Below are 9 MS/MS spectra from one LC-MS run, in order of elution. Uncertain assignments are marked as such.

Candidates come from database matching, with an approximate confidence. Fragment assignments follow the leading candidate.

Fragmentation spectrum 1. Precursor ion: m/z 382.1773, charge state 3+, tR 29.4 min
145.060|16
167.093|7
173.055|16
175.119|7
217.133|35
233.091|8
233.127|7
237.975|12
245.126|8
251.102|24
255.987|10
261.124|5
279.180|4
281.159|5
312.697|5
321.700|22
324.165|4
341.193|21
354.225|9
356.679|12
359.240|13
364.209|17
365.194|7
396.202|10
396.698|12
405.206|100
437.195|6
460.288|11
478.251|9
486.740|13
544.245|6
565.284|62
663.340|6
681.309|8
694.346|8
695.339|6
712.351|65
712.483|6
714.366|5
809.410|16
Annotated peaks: 405.21 y6^2; 712.35 y5; 565.28 y4; 217.13 internal PF-CO; 341.19 y2; 145.06 a2; 809.41 y6; 173.06 b2; 486.74 y7^2; 356.68 y5^2; 396.20 y6-H2O^2; 478.25 y3; 245.13 internal PF; 694.35 y5-H2O; 233.13 internal YP-CO; 544.25 y8^2; 261.12 internal YP; 324.17 y2-NH3
Assignment: GDYPFSHH(+57.02)K
Est. probability: 0.75
Other possibilities: something unlisted, probability 0.25
Observed mass: 1143.510 Da

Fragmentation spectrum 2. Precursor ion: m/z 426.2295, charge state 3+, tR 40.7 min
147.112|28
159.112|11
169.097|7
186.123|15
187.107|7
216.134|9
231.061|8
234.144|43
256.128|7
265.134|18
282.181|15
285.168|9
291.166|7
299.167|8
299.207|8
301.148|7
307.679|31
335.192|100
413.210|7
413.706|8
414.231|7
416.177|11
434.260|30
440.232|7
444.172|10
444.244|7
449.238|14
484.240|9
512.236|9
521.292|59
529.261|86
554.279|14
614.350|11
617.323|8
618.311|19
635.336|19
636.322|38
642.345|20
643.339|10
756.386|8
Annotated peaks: 335.19 y3; 529.26 b4; 521.29 y5; 234.14 y2; 434.26 y4; 147.11 y1; 642.35 b5; 618.31 y6-NH3; 635.34 y6; 265.13 b4^2; 282.18 b2-NH3; 614.35 a5; 159.11 internal SV-CO; 216.13 y2-H2O; 512.24 b4-NH3; 756.39 b6; 231.06 internal DD; 617.32 y6-H2O; 299.21 b2; 414.23 b3; 301.15 internal NSV; 256.13 b4-H2O^2; 413.21 b7-H2O^2; 169.10 internal SV-H2O; 187.11 internal SV
Assignment: (+57.02)-IKDDLNSVTSK
Est. probability: 0.70
Other possibilities: something unlisted, probability 0.30
Observed mass: 1275.667 Da

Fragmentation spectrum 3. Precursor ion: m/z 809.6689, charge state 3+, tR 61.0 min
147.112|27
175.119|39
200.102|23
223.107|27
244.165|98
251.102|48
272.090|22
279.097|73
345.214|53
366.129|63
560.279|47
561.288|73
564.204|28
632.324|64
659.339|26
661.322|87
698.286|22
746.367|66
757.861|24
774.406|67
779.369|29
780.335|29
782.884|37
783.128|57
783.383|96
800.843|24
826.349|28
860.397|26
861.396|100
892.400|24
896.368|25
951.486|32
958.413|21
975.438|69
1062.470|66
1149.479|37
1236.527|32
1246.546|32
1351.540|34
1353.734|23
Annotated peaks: 861.40 y8; 244.17 y2; 561.29 y5; 279.10 b2; 975.44 y9; 746.37 y7; 1062.47 y10; 632.32 y6; 366.13 b3; 345.21 y3; 251.10 a2; 1236.53 y12; 147.11 y1; 200.10 internal AQ; 958.41 y9-NH3
Assignment: YDSFNAQSYDSSSNN(+0.98)NASETPK
Est. probability: 0.80
Other possibilities: YDSFNAQSYDSSSN(+0.98)NNASETPK, probability 0.10; YDSFNAQSYDSSSNNN(+0.98)ASETPK, probability 0.05
Observed mass: 2425.985 Da

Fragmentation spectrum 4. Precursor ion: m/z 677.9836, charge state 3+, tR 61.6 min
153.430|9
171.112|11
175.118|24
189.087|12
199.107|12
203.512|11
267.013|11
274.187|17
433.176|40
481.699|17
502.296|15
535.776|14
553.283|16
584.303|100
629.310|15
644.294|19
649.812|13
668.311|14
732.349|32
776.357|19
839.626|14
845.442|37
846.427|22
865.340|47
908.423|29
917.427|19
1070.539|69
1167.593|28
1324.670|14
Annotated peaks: 584.30 y10^2; 1070.54 y9; 865.34 b8; 433.18 b8^2; 845.44 y7; 732.35 y6; 908.42 y16-H2O^2; 1167.59 y10; 175.12 y1; 917.43 y16^2; 481.70 b9^2; 274.19 y2; 502.30 y4; 535.78 y9^2; 199.11 b2; 171.11 a2
Assignment: TPGN(+0.98)DHQNPPQIDDVEVR
Est. probability: 0.55
Other possibilities: TPGNDHQN(+0.98)PPQIDDVEVR, probability 0.25; something unlisted, probability 0.20
Observed mass: 2030.929 Da

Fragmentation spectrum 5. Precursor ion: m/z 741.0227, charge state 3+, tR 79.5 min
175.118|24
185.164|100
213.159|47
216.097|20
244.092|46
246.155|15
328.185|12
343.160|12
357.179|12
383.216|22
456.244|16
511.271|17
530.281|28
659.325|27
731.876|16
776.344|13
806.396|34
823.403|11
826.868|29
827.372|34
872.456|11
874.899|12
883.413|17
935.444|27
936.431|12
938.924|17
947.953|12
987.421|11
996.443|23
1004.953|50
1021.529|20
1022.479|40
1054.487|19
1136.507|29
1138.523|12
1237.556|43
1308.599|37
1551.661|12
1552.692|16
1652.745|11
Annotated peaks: 185.16 a2; 1004.95 y17^2; 213.16 b2; 244.09 internal N(+0.98)Q; 1237.56 y10; 1022.48 y8; 1308.60 y11; 827.37 y14^2 iso1; 806.40 y6; 826.87 y14^2; 1136.51 y9; 530.28 y4; 935.44 y7; 659.33 y5; 175.12 y1; 996.44 y17-NH3^2; 383.22 y3; 216.10 internal TN; 1054.49 y18^2; 883.41 y15^2; 938.92 y16-NH3^2; 456.24 b4; 246.16 y2; 776.34 y13^2; 357.18 internal N(+0.98)QL; 328.19 b3; 343.16 internal VN(+0.98)Q; 1551.66 y13; 874.90 y15-NH3^2; 1652.75 y14
Assignment: IVN(+0.98)QLTNEATNSEFEFHAR
Est. probability: 0.98
Observed mass: 2220.046 Da

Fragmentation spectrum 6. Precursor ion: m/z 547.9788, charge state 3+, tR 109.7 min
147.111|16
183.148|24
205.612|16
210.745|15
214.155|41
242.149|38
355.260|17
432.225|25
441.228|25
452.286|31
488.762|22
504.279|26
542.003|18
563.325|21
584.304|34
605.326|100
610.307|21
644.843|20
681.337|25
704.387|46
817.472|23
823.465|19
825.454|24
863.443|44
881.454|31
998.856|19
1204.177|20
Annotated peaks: 605.33 y6; 704.39 y7; 214.16 a2; 242.15 b2; 584.30 internal PLPFE; 452.29 b4; 504.28 y5; 825.45 b7; 817.47 y8; 147.11 y1
Assignment: (+57.02)-LAPLPFELVTSAAQK
Est. probability: 0.70
Other possibilities: something unlisted, probability 0.30
Observed mass: 1640.915 Da

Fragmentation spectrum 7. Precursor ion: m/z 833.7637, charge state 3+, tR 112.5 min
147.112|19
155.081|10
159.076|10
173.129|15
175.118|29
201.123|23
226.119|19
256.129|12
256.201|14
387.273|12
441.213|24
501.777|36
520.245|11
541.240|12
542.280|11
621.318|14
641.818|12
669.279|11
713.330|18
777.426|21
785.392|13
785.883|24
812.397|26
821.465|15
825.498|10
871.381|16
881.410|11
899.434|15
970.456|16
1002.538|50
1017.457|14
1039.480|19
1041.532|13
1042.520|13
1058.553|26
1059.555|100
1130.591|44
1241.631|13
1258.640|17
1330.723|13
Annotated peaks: 1059.56 y9; 1002.54 y8; 1130.59 y10; 501.78 y8^2; 175.12 y1; 201.12 internal SL; 777.43 y6; 226.12 internal PQ; 1039.48 b11-H2O; 1258.64 y11; 871.38 b9; 970.46 b10; 173.13 internal SL-CO; 621.32 y11-NH3^2; 1042.52 y9-NH3; 1241.63 b13; 387.27 y3; 256.13 b3; 669.28 b7-H2O; 159.08 b2; 155.08 internal GP
Assignment: SAPVC(+57.02)GDLAVSLAQAGPQFN(+0.98)QVLR
Est. probability: 0.65
Other possibilities: SAPVC(+57.02)GDLAVSLAQAGPQFNQ(+0.98)VLR, probability 0.25; something unlisted, probability 0.10
Observed mass: 2498.269 Da

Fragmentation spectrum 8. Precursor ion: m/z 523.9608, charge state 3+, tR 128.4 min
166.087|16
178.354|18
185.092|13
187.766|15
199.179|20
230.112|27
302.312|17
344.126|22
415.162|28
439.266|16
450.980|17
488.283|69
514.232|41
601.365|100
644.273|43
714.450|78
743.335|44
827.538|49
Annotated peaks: 601.37 y5; 714.45 y6; 488.28 y4; 827.54 y7; 743.34 b7; 644.27 b6; 514.23 internal PDMAV; 415.16 internal PDMA; 230.11 b2; 344.13 internal PDM
Assignment: (+57.02)-ATPDMAVILLEIAR
Est. probability: 0.35
Other possibilities: something unlisted, probability 0.65
Observed mass: 1568.861 Da

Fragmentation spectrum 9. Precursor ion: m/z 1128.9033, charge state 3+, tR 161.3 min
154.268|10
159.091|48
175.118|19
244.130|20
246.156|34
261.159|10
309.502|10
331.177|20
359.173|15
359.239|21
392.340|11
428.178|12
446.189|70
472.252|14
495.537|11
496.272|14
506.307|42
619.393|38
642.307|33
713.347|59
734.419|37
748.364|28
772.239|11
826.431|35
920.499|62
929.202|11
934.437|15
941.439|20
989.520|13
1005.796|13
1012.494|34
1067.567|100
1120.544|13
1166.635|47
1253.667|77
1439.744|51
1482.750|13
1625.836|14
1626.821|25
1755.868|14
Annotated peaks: 1067.57 y8; 1253.67 y10; 446.19 b4; 920.50 y7; 713.35 b7; 1439.74 y11; 159.09 imm. W; 1166.64 y9; 506.31 y4; 619.39 y5; 734.42 y6; 826.43 b8; 1012.49 b10; 246.16 y2; 642.31 b6; 359.24 y3; 244.13 b2; 175.12 y1; 359.17 internal PGGF; 472.25 internal PGGFL; 1625.84 y12; 428.18 b4-H2O; 261.16 internal FL
Assignment: (+57.02)-VSSDPVAIDAPGGFLFEWWSVFWDIFIAR
Est. probability: 0.40
Other possibilities: something unlisted, probability 0.60
Observed mass: 3383.688 Da

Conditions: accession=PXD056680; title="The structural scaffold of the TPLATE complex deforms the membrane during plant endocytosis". Organism: Arabidopsis thaliana. The digestion used trypsin.